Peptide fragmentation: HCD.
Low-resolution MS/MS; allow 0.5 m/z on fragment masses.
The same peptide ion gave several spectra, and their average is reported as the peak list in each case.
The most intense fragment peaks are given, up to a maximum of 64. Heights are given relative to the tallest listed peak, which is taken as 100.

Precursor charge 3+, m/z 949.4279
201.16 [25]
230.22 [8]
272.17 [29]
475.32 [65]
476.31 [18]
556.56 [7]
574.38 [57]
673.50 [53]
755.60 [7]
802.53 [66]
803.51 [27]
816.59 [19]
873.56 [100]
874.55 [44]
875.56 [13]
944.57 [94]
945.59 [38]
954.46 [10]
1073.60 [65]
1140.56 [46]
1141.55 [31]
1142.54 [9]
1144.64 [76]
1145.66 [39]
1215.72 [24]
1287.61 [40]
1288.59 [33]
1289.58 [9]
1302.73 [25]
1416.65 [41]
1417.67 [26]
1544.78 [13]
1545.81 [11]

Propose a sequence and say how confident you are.
1. AYEVFHDDYFEQSAAEAAEVVWNR (very strong, 98%)

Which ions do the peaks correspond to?
873.56 (y7), 944.57 (y8), 1144.64 (y10), 802.53 (y6), 475.32 (y3), 1073.60 (y9), 574.38 (y4), 673.50 (y5), 1140.56 (b9), 874.55 (y7 iso1), 1416.65 (b11), 1287.61 (b10), 1145.66 (y10 iso1), 945.59 (y8 iso1), 1288.59 (b10 iso1), 1141.55 (b9 iso1), 272.17 (y2-NH3), 803.51 (y6 iso1), 1417.67 (b11 iso1), 1302.73 (y12), 1215.72 (y11), 816.59 (b13++), 476.31 (y3 iso1), 1544.78 (b12), 1545.81 (b12 iso1), 556.56 (y4-H2O)